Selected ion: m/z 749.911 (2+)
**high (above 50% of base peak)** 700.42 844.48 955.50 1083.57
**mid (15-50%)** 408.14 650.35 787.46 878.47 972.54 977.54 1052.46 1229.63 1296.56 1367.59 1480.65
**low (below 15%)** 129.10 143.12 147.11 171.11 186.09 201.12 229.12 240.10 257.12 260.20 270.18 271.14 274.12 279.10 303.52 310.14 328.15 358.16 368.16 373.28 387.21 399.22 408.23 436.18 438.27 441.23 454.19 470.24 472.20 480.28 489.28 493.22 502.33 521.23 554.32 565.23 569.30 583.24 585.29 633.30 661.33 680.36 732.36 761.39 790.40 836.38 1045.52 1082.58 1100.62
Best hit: GLVEQQGSPTEIIK (99%)
Theoretical neutral mass: 1497.8039 Da
Backbone bonds with an ion: 11 of 13
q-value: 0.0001
Explained peaks:
  147.11 y1
  260.20 y2
  373.28 y3
  502.33 y4
  700.42 y6
  787.46 y7
  844.48 y8
  972.54 y9
  1100.62 y10
  1229.63 y11
  171.11 b2
  270.18 b3
  399.22 b4
  129.10 y1-H2O
  955.50 y9-NH3
  1082.58 y10-H2O
  1083.57 y10-NH3
  143.12 a2
  186.09 internal QG
  201.12 internal VE-CO
  229.12 internal VE
  257.12 internal QQ
  310.14 internal PTE-H2O
  328.15 internal PTE
  441.23 internal PTEI

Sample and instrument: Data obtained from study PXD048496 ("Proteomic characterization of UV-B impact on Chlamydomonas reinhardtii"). The material is from Chlamydomonas reinhardtii. Conditions of this sample: material: cells, membrane-enriched pellet; treatment: control (UV-B blocked); time: 16 h; medium: High Salt Medium. Protease used: trypsin. The peptides were measured on Q Exactive HF.